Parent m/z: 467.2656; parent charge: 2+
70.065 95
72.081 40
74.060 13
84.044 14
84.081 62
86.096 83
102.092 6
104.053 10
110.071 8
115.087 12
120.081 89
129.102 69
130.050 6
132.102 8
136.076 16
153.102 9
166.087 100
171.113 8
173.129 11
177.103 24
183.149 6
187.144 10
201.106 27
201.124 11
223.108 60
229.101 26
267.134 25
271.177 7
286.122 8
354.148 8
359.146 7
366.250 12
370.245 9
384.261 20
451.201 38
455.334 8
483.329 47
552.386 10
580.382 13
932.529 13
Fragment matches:
- 166.087: y1
- 223.108: y2
- 354.148: y3
- 451.201: y4
- 271.177: b3
- 384.261: b4
- 483.329: b5
- 580.382: b6
- 366.250: b4-H2O
- 115.087: a2
- 455.334: a5
- 552.386: a6
- 201.106: internal PM-CO
- 229.101: internal PM
- 286.122: internal PMG
- 70.065: imm. P
- 72.081: imm. V
- 84.081: imm. K-NH3
- 86.096: imm. L/I
- 104.053: imm. M
- 120.081: imm. F
Plausible peptides:
#1 AAKLVPMGF: 99%
PTMs: none; Chemical formula: C44H72N10O10S; Calculated mass: 932.5154 Da; Precursor error: +1.4 ppm; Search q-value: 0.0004; Neutral mass: 932.517 Da; Order not fixed by the main ion series: A1-K3

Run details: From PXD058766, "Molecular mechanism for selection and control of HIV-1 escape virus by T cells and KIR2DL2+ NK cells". Organisms in this study: Homo sapiens and Human immunodeficiency virus 1. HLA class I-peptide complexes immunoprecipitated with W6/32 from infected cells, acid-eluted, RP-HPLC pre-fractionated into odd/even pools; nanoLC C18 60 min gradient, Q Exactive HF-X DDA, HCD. Sample conditions: strain: CD4.221-C*12:02; material: B lymphoblastoid cells; treatment: HIV-1 NL4-3 PolV472A infection; genotype: virus Pol V472A mutant; time: 3 days post infection; extract: HLA class I peptides (W6/32 immunoprecipitation); fraction: even fraction pool. No protease was used to prepare these peptides.